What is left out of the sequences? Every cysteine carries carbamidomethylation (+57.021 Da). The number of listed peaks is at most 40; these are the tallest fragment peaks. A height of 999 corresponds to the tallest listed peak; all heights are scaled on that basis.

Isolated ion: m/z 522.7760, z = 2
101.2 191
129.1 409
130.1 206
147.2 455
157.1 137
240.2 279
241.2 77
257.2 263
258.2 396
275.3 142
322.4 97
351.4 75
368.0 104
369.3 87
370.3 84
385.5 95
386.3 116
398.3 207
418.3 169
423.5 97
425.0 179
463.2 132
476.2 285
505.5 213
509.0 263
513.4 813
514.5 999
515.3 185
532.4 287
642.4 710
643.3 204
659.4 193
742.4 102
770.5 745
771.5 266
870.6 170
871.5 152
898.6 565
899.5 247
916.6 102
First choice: RQIDEQQK
How sure: 0.99
Molecular formula: C42H73N15O16; Theoretical neutral mass: 1043.5360 Da; Precursor mass error: +1.4 ppm; Explained intensity: 53%; Bond coverage: 5 of 7; Precursor neutral mass: 1043.537 Da; Order not shown by the fragments: R1-I3
Assignments: {"a1 or y1-H2O": 129.1, "y1": 147.2, "a2 or y2-H2O": 257.2, "y2": 275.3, "y3-NH3": 386.3, "b3": 398.3, "b4": 513.4, "y4": 532.4, "b5": 642.4, "b5 13C": 643.3, "b6": 770.5, "b6 13C": 771.5, "y7-H2O or a7": 870.6, "b7": 898.6, "b7 13C": 899.5}

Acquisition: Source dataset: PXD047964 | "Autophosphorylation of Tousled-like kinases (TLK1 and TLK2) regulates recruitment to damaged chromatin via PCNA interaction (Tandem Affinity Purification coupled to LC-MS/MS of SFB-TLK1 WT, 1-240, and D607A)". Sample origin: Homo sapiens. Sample details: strain: HEK293T; material: cells; treatment: tandem affinity purification with SFB-TLK1 bait; extract: streptavidin and S-protein affinity purified complexes. Proteins were proteolysed with trypsin. Data acquired on Orbitrap Fusion Lumos. Fragment m/z values are accurate only to about 0.5.